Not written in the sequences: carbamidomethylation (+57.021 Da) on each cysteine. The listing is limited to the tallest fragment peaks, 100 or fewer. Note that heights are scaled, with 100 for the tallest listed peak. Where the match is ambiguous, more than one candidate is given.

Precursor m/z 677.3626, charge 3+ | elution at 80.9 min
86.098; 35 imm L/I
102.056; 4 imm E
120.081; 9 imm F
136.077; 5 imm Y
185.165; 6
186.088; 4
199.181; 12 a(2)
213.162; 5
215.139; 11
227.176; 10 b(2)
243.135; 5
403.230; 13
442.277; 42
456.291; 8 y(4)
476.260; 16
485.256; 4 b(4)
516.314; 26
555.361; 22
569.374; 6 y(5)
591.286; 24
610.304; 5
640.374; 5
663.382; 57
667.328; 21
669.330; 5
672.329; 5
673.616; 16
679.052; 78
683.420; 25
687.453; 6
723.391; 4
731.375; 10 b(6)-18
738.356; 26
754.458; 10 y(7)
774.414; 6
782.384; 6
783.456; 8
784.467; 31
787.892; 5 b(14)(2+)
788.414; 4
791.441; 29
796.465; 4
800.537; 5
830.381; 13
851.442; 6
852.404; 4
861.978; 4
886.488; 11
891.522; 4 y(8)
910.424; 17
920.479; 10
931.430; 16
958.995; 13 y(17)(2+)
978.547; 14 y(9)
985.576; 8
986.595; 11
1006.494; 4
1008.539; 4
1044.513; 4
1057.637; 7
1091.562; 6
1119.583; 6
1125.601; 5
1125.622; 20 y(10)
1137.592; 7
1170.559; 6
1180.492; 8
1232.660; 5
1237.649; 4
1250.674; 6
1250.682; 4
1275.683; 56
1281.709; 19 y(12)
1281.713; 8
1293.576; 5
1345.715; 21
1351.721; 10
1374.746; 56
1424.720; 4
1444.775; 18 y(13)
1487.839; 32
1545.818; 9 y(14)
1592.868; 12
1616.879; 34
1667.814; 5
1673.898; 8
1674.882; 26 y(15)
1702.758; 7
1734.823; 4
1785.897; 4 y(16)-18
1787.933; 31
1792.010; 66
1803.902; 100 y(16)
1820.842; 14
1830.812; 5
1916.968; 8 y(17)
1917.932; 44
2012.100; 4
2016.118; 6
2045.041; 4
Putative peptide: ILEETYGVFSHNAIAPLR - 95%
Calculated monoisotopic mass: 2029.0633 Da; Mass error: +1.3 ppm; Bonds covered: 12 of 17; Measured neutral mass: 2029.066 Da

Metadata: Sample organism: Pseudomonas fluorescens. Conditions of this sample: material: cells; medium: BHI broth; time: 24 h growth; extract: whole-cell lysate, tryptic digest. The protein sample was treated with trypsin for digestion. Spectra were acquired on TripleTOF 6600.